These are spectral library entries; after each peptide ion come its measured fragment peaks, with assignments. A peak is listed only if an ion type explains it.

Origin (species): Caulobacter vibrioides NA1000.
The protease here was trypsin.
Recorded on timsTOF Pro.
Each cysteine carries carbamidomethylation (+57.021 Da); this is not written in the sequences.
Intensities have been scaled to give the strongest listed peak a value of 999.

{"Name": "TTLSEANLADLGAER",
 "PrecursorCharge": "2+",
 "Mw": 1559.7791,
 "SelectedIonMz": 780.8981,
 "mz": [298.177, 432.220, 514.252, 545.305, 585.291, 660.330, 679.849, 700.312, 717.336, 731.368, 844.446, 958.495, 1029.540, 1158.589],
 "rel_int": [155, 244, 160, 302, 244, 667, 238, 103, 256, 999, 159, 172, 378, 165],
 "assignment": ["b3-H2O", "y4", "b5-H2O", "y5", "b6-H2O", "y6", "y13^2+", "b7-NH3", "b7", "y7", "y8", "y9", "y10", "y11"]}
P(correct): 99%

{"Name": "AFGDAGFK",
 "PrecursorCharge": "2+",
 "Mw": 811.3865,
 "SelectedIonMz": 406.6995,
 "mz": [294.181, 351.205, 422.241, 537.266, 576.282, 594.289, 741.356],
 "rel_int": [148, 132, 359, 48, 29, 999, 246],
 "assignment": ["y2", "y3", "y4", "y5", "y6-H2O", "y6", "y7"]}
P(correct): 99%

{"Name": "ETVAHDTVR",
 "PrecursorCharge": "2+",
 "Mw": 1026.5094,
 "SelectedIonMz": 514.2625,
 "mz": [213.089, 231.096, 308.174, 312.154, 324.131, 330.166, 375.235, 473.231, 490.261, 510.266, 520.251, 538.260, 610.297, 627.319, 635.278, 653.289, 681.330, 698.357, 736.334, 754.338, 797.428, 853.408, 898.471, 1027.518],
 "rel_int": [23, 16, 14, 93, 20, 26, 95, 12, 267, 22, 36, 17, 24, 537, 34, 37, 29, 662, 17, 22, 398, 12, 142, 999],
 "assignment": ["b2-H2O", "b2", "VAH internal", "b3-H2O", "AHD internal", "b3", "y3", "y4-NH3", "y4", "a5", "b5-H2O", "b5", "y5-NH3", "y5", "b6-H2O", "b6", "y6-NH3", "y6", "b7-H2O", "b7", "y7", "b8", "y8", "p"]}
P(correct): 99%

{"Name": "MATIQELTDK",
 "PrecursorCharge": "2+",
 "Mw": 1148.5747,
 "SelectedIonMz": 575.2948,
 "mz": [304.134, 363.192, 458.267, 465.751, 605.320, 716.342, 733.375, 846.456, 947.496],
 "rel_int": [347, 296, 248, 482, 272, 360, 999, 476, 696],
 "assignment": ["b3", "y3", "y4-H2O", "y8-NH3^2+", "y5", "y6-NH3", "y6", "y7", "y8"]}
P(correct): 99%

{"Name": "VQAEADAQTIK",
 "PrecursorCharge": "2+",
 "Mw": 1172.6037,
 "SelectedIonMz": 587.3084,
 "mz": [211.105, 228.134, 528.775, 529.269, 560.346, 746.407, 875.457, 946.479, 1057.506, 1074.549],
 "rel_int": [94, 82, 120, 213, 81, 734, 187, 999, 118, 394],
 "assignment": ["b2-NH3", "b2", "y10-H2O^2+", "y10-NH3^2+", "y5", "y7", "y8", "y9", "y10-NH3", "y10"]}
P(correct): 99%

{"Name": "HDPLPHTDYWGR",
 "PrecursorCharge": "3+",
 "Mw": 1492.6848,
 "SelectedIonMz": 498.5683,
 "mz": [253.095, 463.227, 492.897, 516.238, 572.783, 581.288, 621.304, 670.314, 696.307, 797.367, 1013.457, 1031.454],
 "rel_int": [201, 478, 232, 670, 188, 286, 369, 199, 546, 769, 999, 414],
 "assignment": ["b2", "b4", "p-NH3^3+", "y8^2+", "y9^2+", "y4", "y10^2+", "y11-NH3^2+", "y5", "y6", "y8-H2O", "y8"]}
P(correct): 99%